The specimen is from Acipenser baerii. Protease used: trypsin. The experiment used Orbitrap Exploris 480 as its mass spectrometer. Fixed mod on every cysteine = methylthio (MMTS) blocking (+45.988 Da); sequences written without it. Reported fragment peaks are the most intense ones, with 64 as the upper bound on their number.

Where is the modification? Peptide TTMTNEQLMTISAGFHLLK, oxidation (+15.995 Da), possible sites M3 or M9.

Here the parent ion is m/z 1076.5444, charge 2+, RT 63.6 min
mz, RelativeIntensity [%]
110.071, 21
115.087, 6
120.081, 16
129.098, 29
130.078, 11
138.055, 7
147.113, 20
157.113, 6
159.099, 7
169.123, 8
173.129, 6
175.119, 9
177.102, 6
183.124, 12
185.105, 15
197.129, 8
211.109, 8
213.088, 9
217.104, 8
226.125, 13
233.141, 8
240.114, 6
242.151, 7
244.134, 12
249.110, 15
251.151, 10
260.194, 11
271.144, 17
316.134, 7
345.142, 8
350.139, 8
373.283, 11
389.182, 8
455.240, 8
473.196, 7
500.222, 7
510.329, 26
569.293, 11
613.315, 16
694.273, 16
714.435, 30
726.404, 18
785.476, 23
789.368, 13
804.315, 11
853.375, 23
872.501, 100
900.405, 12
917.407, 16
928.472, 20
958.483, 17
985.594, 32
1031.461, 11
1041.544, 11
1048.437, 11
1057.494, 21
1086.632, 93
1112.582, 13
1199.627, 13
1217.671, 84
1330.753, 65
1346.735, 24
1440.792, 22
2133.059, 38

The modification is placed on M3, which gives TTM(ox)TNEQLMTISAGFHLLK. Looking at b6 at 694.273, y11 at 1217.671 and y12 at 1330.753, the match is with M3, not with M9.

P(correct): 99%
Peaks accounted for: 110.071 [immonium H], 120.081 [immonium F], 147.113 [y1], 242.151 [internal QL], 251.151 [internal HL], 260.194 [y2], 345.142 [internal TNE], 350.139 [b3], 373.283 [y3], 455.240 [internal GFHL], 473.196 [internal TNEQ], 694.273 [b6], 714.435 [y6], 785.476 [y7], 804.315 [b7-H2O], 872.501 [y8], 917.407 [b8-H2O], 985.594 [y9], 1048.437 [b9-H2O], 1086.632 [y10], 1217.671 [y11], 1330.753 [y12], 1440.792 [y13-H2O]